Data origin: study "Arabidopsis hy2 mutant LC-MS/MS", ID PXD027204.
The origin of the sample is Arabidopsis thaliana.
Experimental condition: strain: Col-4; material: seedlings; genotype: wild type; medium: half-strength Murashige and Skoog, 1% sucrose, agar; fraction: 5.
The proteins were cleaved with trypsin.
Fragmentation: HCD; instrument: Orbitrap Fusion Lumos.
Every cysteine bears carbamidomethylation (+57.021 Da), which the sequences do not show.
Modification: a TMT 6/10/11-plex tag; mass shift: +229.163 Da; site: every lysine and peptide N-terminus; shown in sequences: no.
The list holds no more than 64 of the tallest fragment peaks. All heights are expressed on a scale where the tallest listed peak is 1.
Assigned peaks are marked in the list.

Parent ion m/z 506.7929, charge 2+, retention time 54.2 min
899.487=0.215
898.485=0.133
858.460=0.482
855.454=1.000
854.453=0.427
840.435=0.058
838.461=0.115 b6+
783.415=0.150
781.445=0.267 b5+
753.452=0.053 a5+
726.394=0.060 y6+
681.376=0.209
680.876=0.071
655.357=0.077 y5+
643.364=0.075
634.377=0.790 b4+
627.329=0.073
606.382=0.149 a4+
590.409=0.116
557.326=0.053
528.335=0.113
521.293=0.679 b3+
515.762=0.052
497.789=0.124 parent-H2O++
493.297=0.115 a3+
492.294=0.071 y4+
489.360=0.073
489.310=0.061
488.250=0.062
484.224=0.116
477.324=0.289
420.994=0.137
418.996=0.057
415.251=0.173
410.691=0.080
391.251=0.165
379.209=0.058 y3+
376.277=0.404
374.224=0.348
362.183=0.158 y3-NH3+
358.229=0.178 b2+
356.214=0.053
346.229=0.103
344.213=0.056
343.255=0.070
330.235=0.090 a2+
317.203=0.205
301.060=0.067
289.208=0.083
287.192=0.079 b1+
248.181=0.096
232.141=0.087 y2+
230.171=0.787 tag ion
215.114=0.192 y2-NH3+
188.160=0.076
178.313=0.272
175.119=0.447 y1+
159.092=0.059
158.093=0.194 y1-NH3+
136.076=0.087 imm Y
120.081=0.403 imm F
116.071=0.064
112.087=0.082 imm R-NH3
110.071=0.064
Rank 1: GAYLFGR
Chance of being right: 99%
PTMs: only the fixed ones | Chemical formula: C45[13C]4H74N11[15N]O11 | Share of listed intensity explained: 45% | Bond coverage: 6 of 6 | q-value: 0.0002 | Observed mass: 1011.571 Da | Order not fixed by the main ion series: none